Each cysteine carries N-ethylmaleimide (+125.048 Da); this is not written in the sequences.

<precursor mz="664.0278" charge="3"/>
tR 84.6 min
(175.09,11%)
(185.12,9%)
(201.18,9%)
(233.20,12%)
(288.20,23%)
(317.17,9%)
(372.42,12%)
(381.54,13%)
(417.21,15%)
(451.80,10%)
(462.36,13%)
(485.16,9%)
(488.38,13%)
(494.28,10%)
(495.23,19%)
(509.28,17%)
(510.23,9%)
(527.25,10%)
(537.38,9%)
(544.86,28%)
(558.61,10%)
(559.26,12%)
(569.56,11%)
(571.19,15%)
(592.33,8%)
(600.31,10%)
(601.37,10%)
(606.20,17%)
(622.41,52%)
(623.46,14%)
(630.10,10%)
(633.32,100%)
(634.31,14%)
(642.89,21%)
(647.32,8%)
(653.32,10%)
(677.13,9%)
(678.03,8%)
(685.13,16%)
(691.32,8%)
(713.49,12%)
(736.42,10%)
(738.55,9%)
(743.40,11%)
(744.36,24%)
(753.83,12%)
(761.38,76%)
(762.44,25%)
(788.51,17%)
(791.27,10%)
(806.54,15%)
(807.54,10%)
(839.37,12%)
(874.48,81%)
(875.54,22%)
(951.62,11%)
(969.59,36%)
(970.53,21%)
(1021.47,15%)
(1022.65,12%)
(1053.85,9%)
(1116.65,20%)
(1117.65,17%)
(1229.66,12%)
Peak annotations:
175.09,y(1)
288.20,y(2)
317.17,y(5) 2+
417.21,y(3)
509.28,b(5)
622.41,b(6)
623.46,b(6) isotope
633.32,y(5)
634.31,y(5) isotope
685.13,y(11) 2+
743.40,y(6)-H2O
744.36,y(6)-NH3
761.38,y(6)
762.44,y(6) isotope
788.51,b(8)-H2O
806.54,b(8)
874.48,y(7)
875.54,y(7) isotope
969.59,b(9)
970.53,b(9) isotope
1021.47,y(8)
1022.65,y(8) isotope
1116.65,b(10)
1117.65,b(10) isotope
1229.66,b(11)
Ranking:
* KPLLGLPSYM(ox)LQSEELR, 0.99
Calculated monoisotopic mass: 1989.0605 Da; Error: +0.5 ppm; Explained intensity: 60%; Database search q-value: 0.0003; Measured neutral mass: 1989.062 Da; Order not shown by the fragments: K1-G5, P7-S8, S13-E14

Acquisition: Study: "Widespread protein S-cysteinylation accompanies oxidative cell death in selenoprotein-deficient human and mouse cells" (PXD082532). Species listed for the study: Homo sapiens and Mus musculus. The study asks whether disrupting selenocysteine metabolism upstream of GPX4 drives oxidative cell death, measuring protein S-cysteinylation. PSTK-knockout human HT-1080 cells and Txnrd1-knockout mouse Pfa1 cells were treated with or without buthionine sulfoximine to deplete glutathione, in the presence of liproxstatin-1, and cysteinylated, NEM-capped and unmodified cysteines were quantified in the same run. The sample: extract: in-gel tryptic digest. Proteins were subjected to digestion with trypsin. The fragmentation method was HCD, and the measurements were made on Orbitrap Fusion Lumos. Fragment masses are of low resolution, good to about 0.5 m/z.